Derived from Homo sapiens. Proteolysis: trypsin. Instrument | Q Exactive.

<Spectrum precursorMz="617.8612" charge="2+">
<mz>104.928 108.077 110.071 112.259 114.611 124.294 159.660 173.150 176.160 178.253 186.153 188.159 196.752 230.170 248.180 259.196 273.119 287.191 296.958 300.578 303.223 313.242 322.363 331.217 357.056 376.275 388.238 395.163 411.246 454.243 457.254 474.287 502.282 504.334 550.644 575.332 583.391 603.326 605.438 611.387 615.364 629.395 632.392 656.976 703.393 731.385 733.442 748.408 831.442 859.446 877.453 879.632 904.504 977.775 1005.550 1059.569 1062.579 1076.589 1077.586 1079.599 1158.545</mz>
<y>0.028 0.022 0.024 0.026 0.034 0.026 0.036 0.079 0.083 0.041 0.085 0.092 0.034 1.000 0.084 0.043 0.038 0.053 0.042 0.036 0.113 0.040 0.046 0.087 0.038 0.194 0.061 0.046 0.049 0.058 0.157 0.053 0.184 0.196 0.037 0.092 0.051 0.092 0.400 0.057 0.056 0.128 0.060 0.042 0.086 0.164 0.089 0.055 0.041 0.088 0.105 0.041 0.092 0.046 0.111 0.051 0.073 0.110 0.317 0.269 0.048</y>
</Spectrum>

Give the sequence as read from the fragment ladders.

The precursor, m/z 617.8612 with charge state 2+, has neutral mass 1233.708 Da.

y ladder, read from the C-terminal end, beginning with water plus a proton (19.018):
y1 376.275: +357.257 = K(+229.16)
y2 504.334: +128.059 = Q
y3 632.392: +128.058 = Q
y4 733.442: +101.050 = T
y6 904.504: +171.062 = a gap that fits G + N (order open)
Subtract the last y ion from the whole peptide (MH+): 330.21 = T with the terminal +229.16

b series from the N-terminal end, starting value H+ (1.007):
b1 331.217: +330.210 = T with the terminal +229.16
b2 388.238: +57.021 = G
b3 502.282: +114.044 = N
b4 603.326: +101.044 = T
b5 731.385: +128.059 = Q
b6 859.446: +128.061 = Q
Spacing between the final b ion and MH+ minus water: 357.26 = K(+229.16)

So the match is (tmt)-TGNTQQK(tmt), and its mass works out to 1233.708 Da.

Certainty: 99%
Fragment ions:
230.170  cleaved tag
273.119  GNT internal
303.223  a(1)
331.217  b(1)
376.275  y(1)
388.238  b(2)
474.287  a(3)
502.282  b(3)
504.334  y(2)
575.332  a(4)
603.326  b(4)
615.364  y(3)-NH3
632.392  y(3)
703.393  a(5)
731.385  b(5)
733.442  y(4)
859.446  b(6)
904.504  y(6)